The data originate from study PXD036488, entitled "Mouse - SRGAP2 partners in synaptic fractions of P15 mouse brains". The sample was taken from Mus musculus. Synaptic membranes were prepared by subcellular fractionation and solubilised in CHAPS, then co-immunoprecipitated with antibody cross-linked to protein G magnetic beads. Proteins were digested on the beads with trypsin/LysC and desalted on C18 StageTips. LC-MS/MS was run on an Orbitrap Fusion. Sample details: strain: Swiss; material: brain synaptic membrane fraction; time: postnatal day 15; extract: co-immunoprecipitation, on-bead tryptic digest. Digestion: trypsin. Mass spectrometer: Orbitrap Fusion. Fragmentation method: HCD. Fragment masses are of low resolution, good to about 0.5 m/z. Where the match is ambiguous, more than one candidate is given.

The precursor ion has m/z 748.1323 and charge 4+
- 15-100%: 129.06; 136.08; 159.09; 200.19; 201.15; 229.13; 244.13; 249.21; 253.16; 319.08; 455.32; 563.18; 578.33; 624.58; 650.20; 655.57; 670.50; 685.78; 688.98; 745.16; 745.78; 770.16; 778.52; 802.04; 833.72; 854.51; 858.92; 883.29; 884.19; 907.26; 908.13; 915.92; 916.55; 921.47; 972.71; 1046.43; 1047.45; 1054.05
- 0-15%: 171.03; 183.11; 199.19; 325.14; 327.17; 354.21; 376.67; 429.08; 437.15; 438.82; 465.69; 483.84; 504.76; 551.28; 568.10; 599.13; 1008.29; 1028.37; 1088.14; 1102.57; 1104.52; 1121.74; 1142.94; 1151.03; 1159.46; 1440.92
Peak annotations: y3 319.08 | y5 563.18 | y6 650.20 | y12++ 688.98 | y13++ 745.16 | y14++ 802.04 | y15++ 858.92 | y16++ 915.92 | y17++ 972.71 | y18++ 1054.05 | b2 253.16 | b3 354.21 | b5 568.10 | b7 770.16 | b8 883.29 | b9 1046.43 | b10 1159.46 | b4-H2O 437.15 | b9-H2O 1028.37 | Y immonium 136.08 | b8 isotope 884.19 | b9 isotope 1047.45
Match: DHTTLSDIYLNNIIPRFVQVSEDSGR (prob. 99%)
Formula: C130H205N37O44
Share of listed intensity explained: 55%
Backbone bonds with an ion: 14 of 25
Neutral mass: 2988.500 Da
Order taken from the database: D1-H2, T4-L5, S6-D7, P15-V20, E22-D23, S24-R26